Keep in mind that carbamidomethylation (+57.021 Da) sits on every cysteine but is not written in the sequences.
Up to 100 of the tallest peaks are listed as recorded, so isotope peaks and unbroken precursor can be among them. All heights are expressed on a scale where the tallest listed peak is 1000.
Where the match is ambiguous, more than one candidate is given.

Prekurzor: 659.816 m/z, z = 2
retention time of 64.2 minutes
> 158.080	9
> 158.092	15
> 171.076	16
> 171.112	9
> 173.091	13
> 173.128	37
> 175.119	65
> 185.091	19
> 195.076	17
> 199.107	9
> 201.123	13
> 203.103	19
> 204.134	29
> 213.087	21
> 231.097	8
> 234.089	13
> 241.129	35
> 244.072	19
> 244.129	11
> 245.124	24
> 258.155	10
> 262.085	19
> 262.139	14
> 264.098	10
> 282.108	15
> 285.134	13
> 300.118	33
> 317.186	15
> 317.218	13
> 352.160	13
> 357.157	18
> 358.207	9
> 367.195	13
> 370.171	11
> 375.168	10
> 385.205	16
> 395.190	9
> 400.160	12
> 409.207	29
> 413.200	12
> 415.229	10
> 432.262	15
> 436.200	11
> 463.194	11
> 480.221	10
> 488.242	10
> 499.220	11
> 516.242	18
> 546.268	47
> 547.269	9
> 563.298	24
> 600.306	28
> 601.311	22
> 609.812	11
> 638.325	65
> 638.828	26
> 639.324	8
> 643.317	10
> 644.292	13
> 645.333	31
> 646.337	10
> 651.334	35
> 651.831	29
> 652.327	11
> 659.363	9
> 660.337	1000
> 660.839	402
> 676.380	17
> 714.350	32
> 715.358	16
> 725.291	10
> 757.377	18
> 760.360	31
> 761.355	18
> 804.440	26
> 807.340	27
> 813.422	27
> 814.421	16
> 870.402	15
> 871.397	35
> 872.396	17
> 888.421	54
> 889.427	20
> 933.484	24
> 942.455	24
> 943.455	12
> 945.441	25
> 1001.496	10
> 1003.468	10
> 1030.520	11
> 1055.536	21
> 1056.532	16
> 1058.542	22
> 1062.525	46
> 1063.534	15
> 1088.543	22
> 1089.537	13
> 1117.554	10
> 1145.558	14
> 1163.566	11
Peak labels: 262.139 y2; 409.207 y3; 546.268 y4; 645.333 y5; 760.360 y6; 888.421 y7; 1001.496 y8; 1088.543 y9; 231.097 b2; 244.129 y2-18; 870.402 y7-18; 871.397 y7-17; 436.200 y7-17^2; 213.087 b2-18; 300.118 b3-18; 413.200 b4-18; 203.103 a2; 352.160 DVH internal; 400.160 HFD internal; 480.221 QDVH internal; 547.269 y4 M+1; 646.337 y5 M+1; 872.396 y7-17 M+1; 889.427 y7 M+1; 1089.537 y9 M+1
Best candidate: ETSIQDVHFDK [0.99]
Modified residues: none; Share of listed intensity explained: 16%; Bond coverage: 8 of 10; Measured neutral mass: 1317.617 Da; Residues whose order the peaks leave open: E1-T2, D10-K11
Likely co-fragmented peptide: TREEQLMGLSR, charge 2, m/z 660.34; its peaks: 175.119 y1; 258.155 b2; 516.242 b4; 563.298 y5; 676.380 y6; 757.377 b6; 804.440 y7; 933.484 y8; 945.441 b8; 1062.525 y9; 1145.558 b10

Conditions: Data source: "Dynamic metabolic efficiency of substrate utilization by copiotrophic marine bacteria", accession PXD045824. Organisms in this study: Alteromonas macleodii and Ruegeria pomeroyi DSS-3. Recorded for this sample: strain: DSS-3; material: cells; medium: acetate. The protein sample was treated with trypsin for digestion. Note that the instrument was Orbitrap Fusion.